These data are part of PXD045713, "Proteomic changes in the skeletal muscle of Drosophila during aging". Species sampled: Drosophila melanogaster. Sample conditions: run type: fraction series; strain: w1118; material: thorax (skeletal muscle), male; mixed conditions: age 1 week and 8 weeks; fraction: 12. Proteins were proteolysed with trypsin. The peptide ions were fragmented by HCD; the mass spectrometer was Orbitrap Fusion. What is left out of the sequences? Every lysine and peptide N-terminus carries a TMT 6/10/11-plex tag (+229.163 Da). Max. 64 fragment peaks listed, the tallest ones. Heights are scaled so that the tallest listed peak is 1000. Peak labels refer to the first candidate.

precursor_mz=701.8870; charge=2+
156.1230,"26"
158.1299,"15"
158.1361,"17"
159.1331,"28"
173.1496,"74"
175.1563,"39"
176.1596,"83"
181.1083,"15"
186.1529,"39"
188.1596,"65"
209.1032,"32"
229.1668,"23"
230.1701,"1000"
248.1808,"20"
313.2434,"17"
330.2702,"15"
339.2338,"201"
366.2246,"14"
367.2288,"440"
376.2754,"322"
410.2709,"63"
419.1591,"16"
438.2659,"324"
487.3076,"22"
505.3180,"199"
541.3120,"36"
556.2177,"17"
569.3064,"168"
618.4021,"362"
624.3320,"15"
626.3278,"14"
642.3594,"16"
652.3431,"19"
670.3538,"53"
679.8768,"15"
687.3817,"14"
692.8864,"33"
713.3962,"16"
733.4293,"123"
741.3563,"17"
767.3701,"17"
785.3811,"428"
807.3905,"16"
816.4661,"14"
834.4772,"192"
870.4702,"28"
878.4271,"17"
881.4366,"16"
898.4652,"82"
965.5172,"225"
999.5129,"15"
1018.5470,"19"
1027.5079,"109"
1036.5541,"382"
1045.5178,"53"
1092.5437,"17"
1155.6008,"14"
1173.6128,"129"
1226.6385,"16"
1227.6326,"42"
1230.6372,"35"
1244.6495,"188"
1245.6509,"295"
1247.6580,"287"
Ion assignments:
230.1701 → tag ion
339.2338 → a1
367.2288 → b1
376.2754 → y1
410.2709 → a2
419.1591 → int AMTD
438.2659 → b2
487.3076 → y2-H2O
505.3180 → y2
541.3120 → a3
569.3064 → b3
618.4021 → y3
642.3594 → a4
652.3431 → b4-H2O
670.3538 → b4
692.8864 → p-H2O^2
733.4293 → y4
767.3701 → b5-H2O
785.3811 → b5
816.4661 → y5-H2O
834.4772 → y5
870.4702 → a6
898.4652 → b6
965.5172 → y6
999.5129 → a7
1018.5470 → y7-H2O
1027.5079 → b7
1036.5541 → y7
Putative IDs:
1) HAMTDIEK: 0.90
PTMs: only the fixed ones
Calculated mass: 1401.7692 Da
Bond coverage: 7 of 7
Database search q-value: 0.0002
Measured neutral mass: 1401.759 Da